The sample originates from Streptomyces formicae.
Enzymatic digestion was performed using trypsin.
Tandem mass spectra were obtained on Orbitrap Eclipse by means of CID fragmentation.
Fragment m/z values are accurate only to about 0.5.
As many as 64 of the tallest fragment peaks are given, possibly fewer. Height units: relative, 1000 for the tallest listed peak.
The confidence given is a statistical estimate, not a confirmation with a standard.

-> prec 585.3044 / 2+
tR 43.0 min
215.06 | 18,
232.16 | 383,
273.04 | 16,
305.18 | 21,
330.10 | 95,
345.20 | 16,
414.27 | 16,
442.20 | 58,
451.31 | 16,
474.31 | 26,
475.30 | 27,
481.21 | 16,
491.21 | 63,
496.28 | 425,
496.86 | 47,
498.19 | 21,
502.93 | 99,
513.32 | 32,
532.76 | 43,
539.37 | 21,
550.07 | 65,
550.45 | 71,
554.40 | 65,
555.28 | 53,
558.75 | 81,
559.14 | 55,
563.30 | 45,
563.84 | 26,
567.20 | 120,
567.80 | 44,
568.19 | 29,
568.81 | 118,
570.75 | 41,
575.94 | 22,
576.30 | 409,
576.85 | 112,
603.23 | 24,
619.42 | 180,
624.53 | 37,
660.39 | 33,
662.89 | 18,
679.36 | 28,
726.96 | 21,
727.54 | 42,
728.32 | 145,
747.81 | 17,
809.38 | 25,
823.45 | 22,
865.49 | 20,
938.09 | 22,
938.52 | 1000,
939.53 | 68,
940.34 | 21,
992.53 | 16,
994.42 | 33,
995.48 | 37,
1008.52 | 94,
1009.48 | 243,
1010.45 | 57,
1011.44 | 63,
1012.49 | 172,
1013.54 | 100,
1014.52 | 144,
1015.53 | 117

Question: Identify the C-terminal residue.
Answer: R, arginine.

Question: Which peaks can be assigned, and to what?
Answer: y2 +GR at 232.16, y6 at 728.32, b1 +[TMTpro]-H at 442.20, b2 +A at 513.32, b3 +F at 660.39, b4 +Y at 823.45, b5 +D at 938.52, b6 +G at 995.48, y3-NH3 at 330.10, a1 at 414.27, precursor-H2O++ at 576.30, b5 isotope at 939.53

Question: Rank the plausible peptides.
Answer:
#1 [TMTpro]-HAFYDGR	99%

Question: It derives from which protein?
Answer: Altered inheritance of mitochondria protein 6 (J4032_16230, A0ABY3WJU3), residues 183 to 189; the same sequence is also encoded elsewhere (other genes: 1).